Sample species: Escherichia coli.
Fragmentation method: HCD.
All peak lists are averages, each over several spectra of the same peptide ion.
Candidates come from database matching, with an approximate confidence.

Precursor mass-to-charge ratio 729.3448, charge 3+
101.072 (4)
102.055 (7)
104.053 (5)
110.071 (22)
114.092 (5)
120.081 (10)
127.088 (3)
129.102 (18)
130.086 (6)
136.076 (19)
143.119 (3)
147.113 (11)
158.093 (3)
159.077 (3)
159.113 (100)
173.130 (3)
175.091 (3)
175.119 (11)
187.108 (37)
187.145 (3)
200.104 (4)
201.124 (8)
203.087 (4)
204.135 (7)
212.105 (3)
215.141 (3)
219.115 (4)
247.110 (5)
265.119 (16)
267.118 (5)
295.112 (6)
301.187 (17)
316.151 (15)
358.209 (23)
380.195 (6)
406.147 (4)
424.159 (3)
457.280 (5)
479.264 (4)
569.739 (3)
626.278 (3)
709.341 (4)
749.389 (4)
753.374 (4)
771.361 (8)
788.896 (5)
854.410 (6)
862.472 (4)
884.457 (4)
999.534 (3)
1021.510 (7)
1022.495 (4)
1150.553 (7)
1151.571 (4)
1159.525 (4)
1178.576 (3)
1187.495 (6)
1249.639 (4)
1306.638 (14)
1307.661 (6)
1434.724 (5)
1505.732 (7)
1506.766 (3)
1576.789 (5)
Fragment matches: 147.113 is y1, 204.135 is y2, 301.187 is y3, 358.209 is y4, 457.280 is y5, 749.389 is y7, 862.472 is y8, 999.534 is y9, 1150.553 is y10, 1249.639 is y11, 1306.638 is y12, 1434.724 is y13, 1505.732 is y14, 753.374 is y14++, 1576.789 is y15, 788.896 is y15++, 854.410 is y16++, 187.108 is b2, 316.151 is b3, 1187.495 is b11, 129.102 is y1-H2O, 130.086 is y1-NH3, 709.341 is y13-NH3++, 159.113 is a2, 175.091 is MA-CO internal, 200.104 is AQ internal, 203.087 is MA internal, 212.105 is GPG internal, 267.118 is YM-CO internal, 295.112 is YM internal, 406.147 is EYM-H2O internal, 424.159 is EYM internal, 101.072 is immonium Q, 102.055 is immonium E, 104.053 is immonium M, 110.071 is immonium H, 136.076 is immonium Y, 1151.571 is y10 isotope, 1307.661 is y12 isotope
Top candidate: SVEYMAAQGVEHLYEVGPGK plus a sodium ion in place of a proton (+21.982 Da), site not determined
Estimated confidence: 99%
Other candidates: none found
Protein: Malonyl CoA-acyl carrier protein transacylase (fabD, P0AAI9); Protein positions: 260-279